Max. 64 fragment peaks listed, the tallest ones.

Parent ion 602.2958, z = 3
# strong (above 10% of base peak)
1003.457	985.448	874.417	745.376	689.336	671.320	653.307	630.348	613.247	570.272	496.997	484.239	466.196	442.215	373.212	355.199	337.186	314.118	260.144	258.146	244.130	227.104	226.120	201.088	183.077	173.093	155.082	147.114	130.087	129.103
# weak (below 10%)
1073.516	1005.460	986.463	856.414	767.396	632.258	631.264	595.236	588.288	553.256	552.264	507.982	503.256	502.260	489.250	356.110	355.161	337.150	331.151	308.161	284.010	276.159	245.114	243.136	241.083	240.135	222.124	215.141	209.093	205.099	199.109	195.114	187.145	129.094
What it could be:
1. EAMKQTIEEDKEPEK, probability 99%
Elemental formula: C75H125N19O30S | Theoretical neutral mass: 1803.8560 Da | Intensity explained: 72% | Protein: Protein PALS1 (PALS1, Q8N3R9) | Residues: 417-431 | Protein's organism: Homo sapiens | Observed mass: 1803.866 Da
Assigned peaks:
mz,ion
147.114,y1
276.159,y2
373.212,y3
502.260,y4
630.348,y5
745.376,y6
874.417,y7
1003.457,y8
201.088,b2
588.288,b5
689.336,b6
129.103,y1-H2O
130.087,y1-NH3
258.146,y2-H2O
355.199,y3-H2O
484.239,y4-H2O
856.414,y7-H2O
985.448,y8-H2O
183.077,b2-H2O
314.118,b3-H2O
442.215,b4-H2O
570.272,b5-H2O
671.320,b6-H2O
173.093,a2
187.145,int(TI-CO)
199.109,int(EP-CO)
209.093,int(EP-H2O)
215.141,int(TI)
227.104,int(EP)
243.136,int(IE)
244.130,int(DK)
260.144,int(MK)
489.250,int(MKQT)

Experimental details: Sampled organism(s): Homo sapiens. Digestion: trypsin. Fragmentation was done with HCD.